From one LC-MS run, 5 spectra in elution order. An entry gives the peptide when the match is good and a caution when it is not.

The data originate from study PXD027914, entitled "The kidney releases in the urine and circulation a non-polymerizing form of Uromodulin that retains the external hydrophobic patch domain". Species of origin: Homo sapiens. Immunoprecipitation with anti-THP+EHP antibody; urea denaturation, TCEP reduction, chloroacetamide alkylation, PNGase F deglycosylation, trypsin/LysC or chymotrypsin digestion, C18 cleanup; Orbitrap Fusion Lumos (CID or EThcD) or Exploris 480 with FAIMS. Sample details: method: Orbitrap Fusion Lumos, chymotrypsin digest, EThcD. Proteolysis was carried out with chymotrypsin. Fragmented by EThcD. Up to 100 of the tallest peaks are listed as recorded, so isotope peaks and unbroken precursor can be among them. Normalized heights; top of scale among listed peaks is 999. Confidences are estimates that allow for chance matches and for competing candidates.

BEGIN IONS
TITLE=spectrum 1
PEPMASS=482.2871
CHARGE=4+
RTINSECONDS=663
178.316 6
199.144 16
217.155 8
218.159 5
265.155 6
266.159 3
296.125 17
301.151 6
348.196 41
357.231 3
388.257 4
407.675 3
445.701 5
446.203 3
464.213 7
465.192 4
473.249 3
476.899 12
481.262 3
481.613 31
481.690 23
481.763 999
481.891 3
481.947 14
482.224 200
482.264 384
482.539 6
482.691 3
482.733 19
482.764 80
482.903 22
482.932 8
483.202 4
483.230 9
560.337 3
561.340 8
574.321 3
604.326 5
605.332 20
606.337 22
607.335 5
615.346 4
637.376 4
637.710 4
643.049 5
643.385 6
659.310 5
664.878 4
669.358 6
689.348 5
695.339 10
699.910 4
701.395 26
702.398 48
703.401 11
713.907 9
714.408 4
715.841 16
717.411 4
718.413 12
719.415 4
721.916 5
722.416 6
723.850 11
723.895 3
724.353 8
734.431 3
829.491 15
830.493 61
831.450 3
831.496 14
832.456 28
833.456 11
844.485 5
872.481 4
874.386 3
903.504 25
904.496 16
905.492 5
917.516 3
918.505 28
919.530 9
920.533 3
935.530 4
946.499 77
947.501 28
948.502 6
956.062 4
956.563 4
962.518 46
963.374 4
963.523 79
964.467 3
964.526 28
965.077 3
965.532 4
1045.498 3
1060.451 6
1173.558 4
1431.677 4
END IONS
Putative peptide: TRKRPGAEATGKVNVKTL, fairly high, 90%
Precursor mass error: +1.2 ppm; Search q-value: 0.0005; Observed mass: 1925.119 Da; Order taken from the database: T1-G6, A7-L18
Ion assignments: 357.231 -> c6²⁺

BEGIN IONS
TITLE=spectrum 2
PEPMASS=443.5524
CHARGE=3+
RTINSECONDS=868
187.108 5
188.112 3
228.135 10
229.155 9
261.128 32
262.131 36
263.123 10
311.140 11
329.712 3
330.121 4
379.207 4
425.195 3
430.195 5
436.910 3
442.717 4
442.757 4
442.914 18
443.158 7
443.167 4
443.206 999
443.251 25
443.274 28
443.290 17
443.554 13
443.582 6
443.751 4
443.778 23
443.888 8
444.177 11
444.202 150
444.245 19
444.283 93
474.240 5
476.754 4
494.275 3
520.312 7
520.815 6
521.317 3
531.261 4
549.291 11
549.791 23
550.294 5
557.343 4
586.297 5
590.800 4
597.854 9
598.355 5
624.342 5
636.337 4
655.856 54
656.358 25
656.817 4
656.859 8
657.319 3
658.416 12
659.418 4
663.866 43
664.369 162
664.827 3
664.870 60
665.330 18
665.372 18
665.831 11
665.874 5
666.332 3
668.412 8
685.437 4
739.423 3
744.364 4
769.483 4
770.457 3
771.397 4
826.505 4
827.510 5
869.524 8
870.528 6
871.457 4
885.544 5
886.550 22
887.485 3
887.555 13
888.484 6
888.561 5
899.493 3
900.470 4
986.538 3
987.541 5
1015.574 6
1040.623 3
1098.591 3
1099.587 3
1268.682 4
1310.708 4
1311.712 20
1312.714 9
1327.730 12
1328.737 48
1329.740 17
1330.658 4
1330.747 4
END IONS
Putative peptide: GPEERKTHMPF, fairly high, 90%
Precursor mass error: +0.8 ppm; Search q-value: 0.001; Observed mass: 1327.635 Da; Order taken from the database: G1-E4, K6-H8, M9-P10
Ion assignments: 744.364 -> z6, 900.470 -> z7, 430.195 -> c4, 586.297 -> c5, 476.754 -> c8²⁺, 590.800 -> c10²⁺, 443.554 -> p³⁺, 664.827 -> p²⁺

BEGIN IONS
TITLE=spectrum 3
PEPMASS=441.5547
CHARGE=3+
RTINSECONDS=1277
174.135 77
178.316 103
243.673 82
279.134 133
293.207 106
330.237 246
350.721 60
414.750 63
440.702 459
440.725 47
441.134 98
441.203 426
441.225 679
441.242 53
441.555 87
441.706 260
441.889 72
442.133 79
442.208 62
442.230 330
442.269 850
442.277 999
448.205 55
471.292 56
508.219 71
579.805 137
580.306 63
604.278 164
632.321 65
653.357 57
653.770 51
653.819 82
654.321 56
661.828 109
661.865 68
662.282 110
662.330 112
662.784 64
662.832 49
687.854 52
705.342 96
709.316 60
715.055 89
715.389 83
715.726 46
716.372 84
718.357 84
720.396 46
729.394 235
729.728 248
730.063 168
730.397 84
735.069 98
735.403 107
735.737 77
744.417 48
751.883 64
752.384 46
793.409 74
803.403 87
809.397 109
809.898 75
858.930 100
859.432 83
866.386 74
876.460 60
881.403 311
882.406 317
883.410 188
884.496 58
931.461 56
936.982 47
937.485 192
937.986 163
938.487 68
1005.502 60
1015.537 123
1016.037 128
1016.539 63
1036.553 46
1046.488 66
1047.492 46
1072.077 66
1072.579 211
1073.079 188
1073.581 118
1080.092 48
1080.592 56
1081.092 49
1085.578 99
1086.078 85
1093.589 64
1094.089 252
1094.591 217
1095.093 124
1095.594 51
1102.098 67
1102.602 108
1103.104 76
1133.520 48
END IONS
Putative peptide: VDSEKEDPIKY, fairly high, 90%
Precursor mass error: +1.6 ppm; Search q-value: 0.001; Observed mass: 1321.642 Da; Order taken from the database: V1-S3, K5-E6, D7-K10
Ion assignments: 876.460 -> z7, 1005.502 -> z8, 448.205 -> c4, 705.342 -> c6, 579.805 -> c10²⁺, 441.555 -> p³⁺, 661.828 -> p²⁺, 441.889 -> p³⁺ isotope, 580.306 -> c10²⁺ isotope, 662.330 -> p²⁺ isotope, 662.832 -> p²⁺ 2nd isotope

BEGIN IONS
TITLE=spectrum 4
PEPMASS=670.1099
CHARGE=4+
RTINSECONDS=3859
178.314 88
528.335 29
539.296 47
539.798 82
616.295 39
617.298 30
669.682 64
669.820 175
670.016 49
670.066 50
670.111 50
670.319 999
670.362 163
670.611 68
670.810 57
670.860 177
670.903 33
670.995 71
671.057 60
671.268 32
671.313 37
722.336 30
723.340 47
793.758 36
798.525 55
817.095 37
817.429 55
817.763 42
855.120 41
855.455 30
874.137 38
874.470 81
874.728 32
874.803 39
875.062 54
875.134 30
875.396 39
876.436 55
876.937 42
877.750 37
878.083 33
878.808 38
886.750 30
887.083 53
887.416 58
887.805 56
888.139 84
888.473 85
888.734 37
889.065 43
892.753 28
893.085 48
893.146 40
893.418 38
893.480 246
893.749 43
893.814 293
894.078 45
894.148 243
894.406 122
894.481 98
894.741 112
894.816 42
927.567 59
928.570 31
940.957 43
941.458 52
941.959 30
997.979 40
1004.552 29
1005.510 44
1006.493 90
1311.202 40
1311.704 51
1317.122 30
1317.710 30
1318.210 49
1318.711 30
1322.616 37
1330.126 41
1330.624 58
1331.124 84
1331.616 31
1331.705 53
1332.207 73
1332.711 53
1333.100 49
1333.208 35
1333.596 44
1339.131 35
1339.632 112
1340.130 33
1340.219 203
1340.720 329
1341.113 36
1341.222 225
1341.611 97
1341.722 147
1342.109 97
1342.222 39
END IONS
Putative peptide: VVLPFPKEKARTAEC[Carbamidomethyl]PGPAQNASPL, fairly high, 90%
Precursor mass error: +1.8 ppm; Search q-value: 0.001; Observed mass: 2676.410 Da; Order taken from the database: V1-K7, A10-A22
Ion assignments: 940.957 -> z18²⁺, 817.095 -> b23³⁺, 798.525 -> c7, 927.567 -> c8, 528.335 -> c9²⁺, 793.758 -> c22³⁺, 855.120 -> c24³⁺, 670.111 -> p⁴⁺, 893.146 -> p³⁺, 817.429 -> b23³⁺ isotope, 817.763 -> b23³⁺ 2nd isotope, 855.455 -> c24³⁺ isotope, 928.570 -> c8 isotope, 941.458 -> z18²⁺ isotope, 941.959 -> z18²⁺ 2nd isotope

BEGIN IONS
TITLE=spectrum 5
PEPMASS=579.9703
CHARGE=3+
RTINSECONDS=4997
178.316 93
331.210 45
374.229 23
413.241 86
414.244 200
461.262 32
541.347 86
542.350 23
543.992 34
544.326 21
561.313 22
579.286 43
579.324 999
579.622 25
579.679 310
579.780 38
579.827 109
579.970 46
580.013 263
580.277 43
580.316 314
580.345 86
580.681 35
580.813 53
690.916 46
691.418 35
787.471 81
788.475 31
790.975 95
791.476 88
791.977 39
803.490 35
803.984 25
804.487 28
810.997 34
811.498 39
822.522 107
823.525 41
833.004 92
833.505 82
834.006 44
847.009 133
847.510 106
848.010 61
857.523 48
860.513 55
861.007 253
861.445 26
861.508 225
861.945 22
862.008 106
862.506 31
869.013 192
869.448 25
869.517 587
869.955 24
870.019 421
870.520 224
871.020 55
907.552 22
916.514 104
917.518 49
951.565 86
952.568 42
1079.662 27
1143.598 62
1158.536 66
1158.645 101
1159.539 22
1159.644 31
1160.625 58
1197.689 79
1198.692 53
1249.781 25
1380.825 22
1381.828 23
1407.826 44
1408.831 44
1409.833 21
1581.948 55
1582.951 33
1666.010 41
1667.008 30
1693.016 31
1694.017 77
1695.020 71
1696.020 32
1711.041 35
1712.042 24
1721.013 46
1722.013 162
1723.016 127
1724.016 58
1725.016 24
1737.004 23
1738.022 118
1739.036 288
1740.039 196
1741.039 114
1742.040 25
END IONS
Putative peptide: SVMPGLKMTM[Oxidation]DKTGLL, medium, 70%; SVMPGLKM[Oxidation]TMDKTGLL, very low, 20%
Positional isomers that this scan does not fully resolve.
Observed mass: 1736.889 Da
Ion assignments, taking the likeliest candidate: 579.970 -> p³⁺, 869.448 -> p²⁺, 869.955 -> p²⁺ isotope